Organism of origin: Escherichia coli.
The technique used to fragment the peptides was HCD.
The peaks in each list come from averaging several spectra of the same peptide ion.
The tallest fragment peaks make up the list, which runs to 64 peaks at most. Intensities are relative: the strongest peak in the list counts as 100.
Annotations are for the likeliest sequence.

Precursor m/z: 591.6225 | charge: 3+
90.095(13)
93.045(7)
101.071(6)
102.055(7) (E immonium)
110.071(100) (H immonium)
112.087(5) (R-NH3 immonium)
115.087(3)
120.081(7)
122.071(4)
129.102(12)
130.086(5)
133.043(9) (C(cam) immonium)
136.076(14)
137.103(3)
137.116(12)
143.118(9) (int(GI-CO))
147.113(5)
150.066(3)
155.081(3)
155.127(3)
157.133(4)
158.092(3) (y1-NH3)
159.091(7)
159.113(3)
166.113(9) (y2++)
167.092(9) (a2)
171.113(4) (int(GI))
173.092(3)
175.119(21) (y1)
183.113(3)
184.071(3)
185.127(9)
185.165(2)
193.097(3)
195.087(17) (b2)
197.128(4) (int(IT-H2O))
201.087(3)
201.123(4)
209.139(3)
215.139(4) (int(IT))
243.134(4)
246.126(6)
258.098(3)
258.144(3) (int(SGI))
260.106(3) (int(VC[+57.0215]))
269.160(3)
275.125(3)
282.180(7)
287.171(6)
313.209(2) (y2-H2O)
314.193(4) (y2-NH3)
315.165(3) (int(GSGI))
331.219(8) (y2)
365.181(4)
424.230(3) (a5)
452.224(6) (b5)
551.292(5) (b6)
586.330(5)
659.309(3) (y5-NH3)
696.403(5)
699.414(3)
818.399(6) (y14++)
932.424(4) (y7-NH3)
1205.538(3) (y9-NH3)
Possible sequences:
1. HGSGIVC[+57.0215]LC[+57.0215]ITEDRR (confidence 0.90)
Formula: C71H121N25O24S2
Share of listed intensity explained: 57%
Backbone bonds with an ion: 6 of 14
Protein: 3,4-dihydroxy-2-butanone 4-phosphate synthase (ribB, P0A7J0)
Protein positions: 61-75
Order not shown by the fragments: S3-I5, C7-D13